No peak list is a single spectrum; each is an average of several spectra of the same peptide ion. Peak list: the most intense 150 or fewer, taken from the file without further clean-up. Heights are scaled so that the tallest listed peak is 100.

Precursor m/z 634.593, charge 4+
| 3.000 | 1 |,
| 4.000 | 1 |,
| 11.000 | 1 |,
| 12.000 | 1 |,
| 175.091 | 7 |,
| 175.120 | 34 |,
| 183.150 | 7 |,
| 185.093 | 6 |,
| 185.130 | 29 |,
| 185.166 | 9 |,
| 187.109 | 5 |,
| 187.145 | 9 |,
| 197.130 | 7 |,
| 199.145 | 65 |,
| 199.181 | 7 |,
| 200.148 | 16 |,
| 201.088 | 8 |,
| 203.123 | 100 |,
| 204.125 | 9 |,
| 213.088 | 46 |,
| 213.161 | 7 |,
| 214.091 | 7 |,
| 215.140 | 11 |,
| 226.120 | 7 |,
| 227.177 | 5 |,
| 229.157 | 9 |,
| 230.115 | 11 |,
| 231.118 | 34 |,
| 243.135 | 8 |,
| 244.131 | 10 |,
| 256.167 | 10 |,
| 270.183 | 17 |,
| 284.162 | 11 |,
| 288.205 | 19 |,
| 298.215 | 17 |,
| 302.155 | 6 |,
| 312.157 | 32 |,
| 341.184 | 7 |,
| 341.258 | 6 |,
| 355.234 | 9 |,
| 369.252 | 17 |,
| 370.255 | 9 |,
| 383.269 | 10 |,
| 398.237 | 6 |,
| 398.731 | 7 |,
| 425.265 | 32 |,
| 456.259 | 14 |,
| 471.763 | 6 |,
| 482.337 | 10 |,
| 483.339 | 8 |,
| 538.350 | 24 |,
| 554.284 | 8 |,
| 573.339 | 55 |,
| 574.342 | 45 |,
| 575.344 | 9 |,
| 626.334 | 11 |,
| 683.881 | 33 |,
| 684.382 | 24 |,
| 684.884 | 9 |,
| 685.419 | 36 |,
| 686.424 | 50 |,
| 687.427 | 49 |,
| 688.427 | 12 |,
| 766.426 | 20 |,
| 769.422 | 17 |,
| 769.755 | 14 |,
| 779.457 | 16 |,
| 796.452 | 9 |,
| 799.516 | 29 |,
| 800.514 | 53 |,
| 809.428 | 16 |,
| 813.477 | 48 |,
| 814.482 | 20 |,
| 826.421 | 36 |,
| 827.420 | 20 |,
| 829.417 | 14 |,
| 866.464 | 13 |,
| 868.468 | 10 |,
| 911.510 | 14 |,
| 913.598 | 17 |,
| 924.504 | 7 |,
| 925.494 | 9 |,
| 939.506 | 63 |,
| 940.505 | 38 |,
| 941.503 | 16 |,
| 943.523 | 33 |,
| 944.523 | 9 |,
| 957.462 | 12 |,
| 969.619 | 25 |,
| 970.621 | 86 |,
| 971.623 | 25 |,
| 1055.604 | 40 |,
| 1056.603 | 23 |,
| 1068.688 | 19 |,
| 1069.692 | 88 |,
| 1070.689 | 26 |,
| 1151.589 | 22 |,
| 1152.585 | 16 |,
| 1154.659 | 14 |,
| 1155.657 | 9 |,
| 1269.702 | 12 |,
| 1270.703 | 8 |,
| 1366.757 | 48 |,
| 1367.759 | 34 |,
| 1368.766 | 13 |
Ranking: {"VMAENGRLNALPDVLEQFIHLR": "99%"}
Chemical formula: C112H183N33O32S
Share of listed intensity explained: 32%
Protein: ATP synthase subunit delta (atpH, P0ABA4)
Organism: Escherichia coli
Fragment annotation: a2 203.12, y11 1366.76, y6 813.48, y8 1055.60, y5 685.42, y1 175.12, y11 13C 1367.76, b2 231.12, y11²⁺ 683.88, int(PDV) 312.16, y3 425.27, y11²⁺ 13C 684.38, y4 538.35, y8 13C 1056.60, y6 13C 814.48, y2 288.21, y11³⁺ 456.26, y11 13C2 1368.77, y10 1269.70, y7-NH3 925.49, y11²⁺ 13C2 684.88, y6-NH3 796.45, a2 13C 204.13, int(PDVLE) 554.28, y10 13C 1270.70, y6-NH3²⁺ 398.73, y7-H2O 924.50, b3 302.16, y7²⁺ 471.76

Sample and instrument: This one is from Escherichia coli. The technique used to fragment the peptides was HCD.